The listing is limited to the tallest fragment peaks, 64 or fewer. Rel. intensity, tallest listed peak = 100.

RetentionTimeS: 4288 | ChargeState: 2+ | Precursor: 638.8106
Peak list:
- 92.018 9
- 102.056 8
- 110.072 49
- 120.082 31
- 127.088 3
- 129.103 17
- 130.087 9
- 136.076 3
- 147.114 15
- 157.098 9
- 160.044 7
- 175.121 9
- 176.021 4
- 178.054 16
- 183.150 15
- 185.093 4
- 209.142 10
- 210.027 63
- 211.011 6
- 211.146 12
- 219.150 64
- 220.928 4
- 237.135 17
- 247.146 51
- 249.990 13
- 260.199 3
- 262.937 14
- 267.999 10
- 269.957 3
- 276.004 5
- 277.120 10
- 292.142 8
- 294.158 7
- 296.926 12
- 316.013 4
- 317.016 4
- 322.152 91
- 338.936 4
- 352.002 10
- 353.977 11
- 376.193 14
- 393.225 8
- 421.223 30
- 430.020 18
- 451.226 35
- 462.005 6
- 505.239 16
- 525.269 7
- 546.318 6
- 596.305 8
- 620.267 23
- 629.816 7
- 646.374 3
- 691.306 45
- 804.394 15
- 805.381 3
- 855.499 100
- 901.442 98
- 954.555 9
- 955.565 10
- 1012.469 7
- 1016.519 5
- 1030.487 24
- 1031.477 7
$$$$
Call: VFEPLADESNR
Confidence: 75%
Other candidates: VFEPIADESNR [20%]
Interpreted peaks for the first candidate:
- y1, 175.121
- y4, 505.239
- y5, 620.267
- y6, 691.306
- y7, 804.394
- y8++, 451.226
- y9, 1030.487
- b2, 247.146
- b3, 376.193
- b8, 901.442
- y9-H2O, 1012.469
- a2, 219.150
- precursor-H2O++, 629.816
- imm. E, 102.056
- imm. F, 120.082

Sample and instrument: Enzymatic digestion was performed using trypsin. Measured on Q Exactive.